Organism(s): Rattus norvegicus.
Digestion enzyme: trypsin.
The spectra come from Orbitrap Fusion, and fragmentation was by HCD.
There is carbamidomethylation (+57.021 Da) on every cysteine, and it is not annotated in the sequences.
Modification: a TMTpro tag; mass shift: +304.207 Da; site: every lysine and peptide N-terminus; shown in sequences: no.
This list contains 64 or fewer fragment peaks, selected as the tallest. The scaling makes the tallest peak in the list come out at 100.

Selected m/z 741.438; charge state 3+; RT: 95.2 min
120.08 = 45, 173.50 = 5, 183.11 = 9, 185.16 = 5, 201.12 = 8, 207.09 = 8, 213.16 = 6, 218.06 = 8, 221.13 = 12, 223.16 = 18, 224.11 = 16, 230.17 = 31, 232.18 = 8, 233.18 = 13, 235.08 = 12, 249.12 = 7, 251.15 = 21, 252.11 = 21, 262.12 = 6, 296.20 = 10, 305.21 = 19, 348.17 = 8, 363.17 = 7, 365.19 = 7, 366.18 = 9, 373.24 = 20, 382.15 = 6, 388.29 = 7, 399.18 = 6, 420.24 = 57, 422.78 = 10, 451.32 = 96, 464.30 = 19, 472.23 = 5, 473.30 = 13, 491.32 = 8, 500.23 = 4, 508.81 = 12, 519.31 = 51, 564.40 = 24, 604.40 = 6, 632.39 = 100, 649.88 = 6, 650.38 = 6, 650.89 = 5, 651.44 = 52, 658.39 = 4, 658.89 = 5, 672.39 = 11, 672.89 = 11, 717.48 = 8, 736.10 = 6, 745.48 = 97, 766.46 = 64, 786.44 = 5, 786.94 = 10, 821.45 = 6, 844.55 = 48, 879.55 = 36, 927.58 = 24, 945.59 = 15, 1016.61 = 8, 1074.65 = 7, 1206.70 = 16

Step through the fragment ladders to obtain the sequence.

Precursor: m/z 741.438; charge: 3+; neutral mass: 2221.292 Da.

y fragments, read from the C-terminus, starting with one water and one proton (19.018):
y1 451.32: +432.30 = K(+304.21)
y2 564.40: +113.08 = L/I
y3 651.44: +87.04 = S
y4 766.46: +115.02 = D
y5 879.55: +113.09 = L/I
y6 1016.61: +137.06 = H
Taking the last y ion from MH+ leaves 1205.69 = a gap of unknown composition

Series: b; read from: N-terminus; start: a proton (1.007):
b1 420.24: +419.23 = D with the terminal +304.21
b2 519.31: +99.07 = V
b3 632.39: +113.08 = L/I
b4 745.48: +113.09 = L/I
b5 844.55: +99.07 = V
b6 945.59: +101.04 = T
b8 1206.70: +261.11 = possibly F + N

That gives DVLLVT<gap 261.11>HLDSLK; these steps do not settle the rest. Each L may be isoleucine.

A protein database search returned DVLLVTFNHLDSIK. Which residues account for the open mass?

261.11: FN, 261.111 by calculation
Its calculated mass is 2221.297 Da, and the precursor gives 2221.292.

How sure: confident, 99%
What each peak is:
451.32: y1
564.40: y2
651.44: y3
766.46: y4
879.55: y5
1016.61: y6
508.81: y6++
420.24: b1
519.31: b2
632.39: b3
745.48: b4
844.55: b5
945.59: b6
1206.70: b8
672.39: b9++
786.44: b11++
927.58: b6-H2O
1074.65: b7-H2O
491.32: a2
604.40: a3
717.48: a4
183.11: internal VT-H2O
185.16: internal VL-CO
201.12: internal VT
213.16: internal VL
221.13: internal TF-CO
223.16: internal HL-CO
224.11: internal NH-CO
249.12: internal TF
251.15: internal HL
252.11: internal NH
262.12: internal FN
363.17: internal TFN
365.19: internal NHL
366.18: internal HLD
399.18: internal FNH
500.23: internal TFNH
120.08: F immonium
305.21: whole tag
672.89: b9++ isotope